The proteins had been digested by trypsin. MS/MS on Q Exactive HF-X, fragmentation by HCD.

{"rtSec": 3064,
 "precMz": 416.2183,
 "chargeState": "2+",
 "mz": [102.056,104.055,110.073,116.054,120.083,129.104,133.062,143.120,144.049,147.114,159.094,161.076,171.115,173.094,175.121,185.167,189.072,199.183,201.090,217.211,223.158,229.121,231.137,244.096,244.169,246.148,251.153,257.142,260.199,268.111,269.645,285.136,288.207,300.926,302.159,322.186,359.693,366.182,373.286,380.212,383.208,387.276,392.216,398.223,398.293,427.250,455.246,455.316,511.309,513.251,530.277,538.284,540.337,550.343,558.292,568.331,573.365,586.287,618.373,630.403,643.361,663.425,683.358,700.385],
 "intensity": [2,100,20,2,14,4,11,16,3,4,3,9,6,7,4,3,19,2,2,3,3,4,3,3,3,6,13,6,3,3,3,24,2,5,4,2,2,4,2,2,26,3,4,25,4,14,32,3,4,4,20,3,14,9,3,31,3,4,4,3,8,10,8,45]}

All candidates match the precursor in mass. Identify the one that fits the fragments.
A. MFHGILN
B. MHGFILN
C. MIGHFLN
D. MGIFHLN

Pick D, MGIFHLN. b and y ions matched: 4 for A, 4 for B, 6 for C and 10 for D.

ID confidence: 99%
Fragment ions: {"133.062": "y1", "246.148": "y2", "383.208": "y3", "530.277": "y4", "643.361": "y5", "322.186": "y5++", "700.385": "y6", "189.072": "b2", "302.159": "b3", "586.287": "b5", "229.121": "y2-NH3", "366.182": "y3-NH3", "513.251": "y4-NH3", "683.358": "y6-NH3", "161.076": "a2", "558.292": "a5", "143.120": "internal-GI-CO", "171.115": "internal-GI", "223.158": "internal-HL-CO", "251.153": "internal-HL", "257.142": "internal-FH-CO", "285.136": "internal-FH", "398.223": "internal-IFH", "455.246": "internal-GIFH", "511.309": "internal-IFHL", "104.055": "Imm-M", "110.073": "Imm-H", "120.083": "Imm-F"}